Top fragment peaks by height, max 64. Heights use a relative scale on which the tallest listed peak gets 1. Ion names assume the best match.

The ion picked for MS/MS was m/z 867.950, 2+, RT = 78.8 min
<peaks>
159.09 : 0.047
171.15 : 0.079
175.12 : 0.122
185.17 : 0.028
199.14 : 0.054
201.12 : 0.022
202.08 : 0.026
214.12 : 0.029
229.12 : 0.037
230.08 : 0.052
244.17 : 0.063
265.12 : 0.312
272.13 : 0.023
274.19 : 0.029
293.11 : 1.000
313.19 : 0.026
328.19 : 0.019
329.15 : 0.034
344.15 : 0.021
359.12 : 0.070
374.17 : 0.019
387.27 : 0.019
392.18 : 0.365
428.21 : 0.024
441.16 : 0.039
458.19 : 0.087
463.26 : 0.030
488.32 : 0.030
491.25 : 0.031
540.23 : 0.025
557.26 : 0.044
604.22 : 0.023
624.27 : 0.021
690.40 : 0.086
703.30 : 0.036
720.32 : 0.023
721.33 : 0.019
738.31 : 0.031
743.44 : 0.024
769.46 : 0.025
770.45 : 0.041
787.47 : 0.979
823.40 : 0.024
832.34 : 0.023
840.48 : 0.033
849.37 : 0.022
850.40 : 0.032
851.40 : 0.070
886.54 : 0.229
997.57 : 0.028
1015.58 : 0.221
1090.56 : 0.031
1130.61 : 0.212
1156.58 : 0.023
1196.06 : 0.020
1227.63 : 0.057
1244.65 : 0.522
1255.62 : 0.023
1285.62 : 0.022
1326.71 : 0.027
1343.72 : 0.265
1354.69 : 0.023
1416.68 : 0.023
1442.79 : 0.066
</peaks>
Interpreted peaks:
171.15,int(VV-CO)
175.12,y1
199.14,int(VV)
201.12,int(EV-CO)
202.08,int(ND-CO)
214.12,int(VN)
229.12,int(EV)
230.08,int(ND)
265.12,a2
274.19,y2
293.11,b2
313.19,int(VVN)
328.19,int(EVV)
329.15,int(VND)
344.15,int(DEV)
359.12,int(NDE)
374.17,b3-H2O
387.27,y3
392.18,b3
428.21,int(VVND)
458.19,int(VNDE)
463.26,a4
488.32,y4
491.25,b4
703.30,b6-NH3
720.32,b6
769.46,y7-H2O
770.45,y7-NH3
787.47,y7
832.34,b7-NH3
849.37,b7
886.54,y8
997.57,y9-H2O
1015.58,y9
1130.61,y10
1227.63,y11-NH3
1244.65,y11
1326.71,y12-NH3
1343.72,y12
1442.79,y13
Possible sequences:
- YEVVNDEVPTTTIVR - 99%
From protein: protein-glutamine gamma-glutamyltransferase (A0A8R2R716)
Observed mass: 1733.885 Da
Residues the ladder does not order: Y1-E2, P9-T11

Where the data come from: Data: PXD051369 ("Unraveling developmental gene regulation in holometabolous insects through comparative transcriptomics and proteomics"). Organism(s): Bombyx mori. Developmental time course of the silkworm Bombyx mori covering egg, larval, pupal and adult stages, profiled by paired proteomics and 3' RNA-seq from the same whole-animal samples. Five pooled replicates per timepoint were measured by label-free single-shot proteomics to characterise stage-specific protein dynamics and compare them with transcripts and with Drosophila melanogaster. Experimental condition: material: whole animal; time: pupa, day 3 post-pupation; stage: pupa. Protease used: trypsin. The peptide ions were fragmented by HCD; the mass spectrometer was Orbitrap Exploris 480.